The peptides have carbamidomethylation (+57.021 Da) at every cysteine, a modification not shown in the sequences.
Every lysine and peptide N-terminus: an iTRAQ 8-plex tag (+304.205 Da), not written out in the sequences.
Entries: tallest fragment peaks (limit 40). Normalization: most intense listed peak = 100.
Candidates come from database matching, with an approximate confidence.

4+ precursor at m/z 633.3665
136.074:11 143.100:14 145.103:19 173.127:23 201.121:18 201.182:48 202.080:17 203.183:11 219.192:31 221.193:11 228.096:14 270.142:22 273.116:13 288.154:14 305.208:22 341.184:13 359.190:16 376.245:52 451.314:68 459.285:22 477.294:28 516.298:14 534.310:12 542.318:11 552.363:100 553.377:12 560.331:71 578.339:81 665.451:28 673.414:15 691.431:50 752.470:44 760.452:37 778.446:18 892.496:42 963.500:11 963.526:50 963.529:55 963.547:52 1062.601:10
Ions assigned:
451.314: y1+
552.363: y2+
665.451: y3+
752.470: y4+
376.245: b1+
477.294: b2+
578.339: b3+
691.431: b4+
778.446: b5+
892.496: b6+
963.547: b7+
1062.601: b8+
459.285: b2-H2O+
560.331: b3-H2O+
673.414: b4-H2O+
760.452: b5-H2O+
173.127: int. LS-CO
201.121: int. LS
202.080: int. SN
270.142: int. SSL-H2O
273.116: int. SNA
288.154: int. SSL
359.190: int. SSLA
305.208: tag ion
Candidate sequences:
1. ATTLSNAVSSLASTGLSLTK, probability 0.99
Mods: only the fixed ones | Formula: C95[13C]14H192N28[15N]2O37 | Precursor error: -4.2 ppm | Intensity explained: 72% | Bonds covered: 12 of 19 | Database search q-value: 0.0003 | Taxon: Mus musculus | Neutral mass: 2529.437 Da

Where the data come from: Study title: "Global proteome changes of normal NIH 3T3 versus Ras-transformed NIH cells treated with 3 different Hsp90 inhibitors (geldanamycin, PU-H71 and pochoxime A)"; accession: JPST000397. The biological material was derived from Mus musculus. The protease here was trypsin. Instrument of acquisition: TripleTOF 5600.